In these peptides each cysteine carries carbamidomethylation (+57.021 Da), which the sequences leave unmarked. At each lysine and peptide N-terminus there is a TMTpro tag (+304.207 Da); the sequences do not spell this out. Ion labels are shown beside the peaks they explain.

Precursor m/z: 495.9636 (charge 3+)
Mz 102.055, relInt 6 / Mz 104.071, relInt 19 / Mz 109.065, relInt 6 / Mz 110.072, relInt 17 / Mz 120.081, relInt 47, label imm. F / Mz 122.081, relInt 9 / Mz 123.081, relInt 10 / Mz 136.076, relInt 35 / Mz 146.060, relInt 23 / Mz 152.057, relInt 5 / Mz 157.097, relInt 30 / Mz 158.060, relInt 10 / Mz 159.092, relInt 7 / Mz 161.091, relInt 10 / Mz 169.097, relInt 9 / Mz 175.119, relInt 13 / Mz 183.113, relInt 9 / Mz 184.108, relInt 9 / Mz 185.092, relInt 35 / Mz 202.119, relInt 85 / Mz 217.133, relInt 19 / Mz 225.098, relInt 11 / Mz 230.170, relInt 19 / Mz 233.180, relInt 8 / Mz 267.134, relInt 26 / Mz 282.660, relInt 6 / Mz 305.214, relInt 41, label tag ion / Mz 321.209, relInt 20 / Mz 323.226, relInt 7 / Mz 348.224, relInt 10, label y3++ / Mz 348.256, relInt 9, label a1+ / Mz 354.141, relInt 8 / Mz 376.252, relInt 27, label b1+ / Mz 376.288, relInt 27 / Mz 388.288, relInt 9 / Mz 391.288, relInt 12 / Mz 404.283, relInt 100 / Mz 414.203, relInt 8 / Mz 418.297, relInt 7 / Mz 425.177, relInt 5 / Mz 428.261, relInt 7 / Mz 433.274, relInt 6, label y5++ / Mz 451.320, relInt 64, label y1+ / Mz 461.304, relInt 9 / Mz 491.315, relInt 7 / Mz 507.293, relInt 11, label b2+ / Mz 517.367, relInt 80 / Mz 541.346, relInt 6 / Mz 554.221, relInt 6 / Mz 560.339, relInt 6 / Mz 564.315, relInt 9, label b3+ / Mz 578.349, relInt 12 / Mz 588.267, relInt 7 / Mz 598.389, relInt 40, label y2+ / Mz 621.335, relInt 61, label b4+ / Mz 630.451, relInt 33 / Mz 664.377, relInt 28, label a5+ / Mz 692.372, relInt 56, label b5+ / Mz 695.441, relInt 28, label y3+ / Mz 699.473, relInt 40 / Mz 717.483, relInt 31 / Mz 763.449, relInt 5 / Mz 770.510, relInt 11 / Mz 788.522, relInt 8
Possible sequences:
* AMGGAVPFK | high, 99%
Formula: C56[13C]14H114N12[15N]4O16S
Monoisotopic mass: 1484.8671 Da
Explained intensity: 32%
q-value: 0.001
From protein: Phosphoserine phosphatase (PSPH, P78330)
Position in protein: 51-59
Neutral mass: 1484.869 Da
Stretches of unproven order: none

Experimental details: Derived from Homo sapiens. Recorded for this sample: strain: PC3; fraction: 17. The peptides come from proteins digested with trypsin. Acquired on Q Exactive with HCD.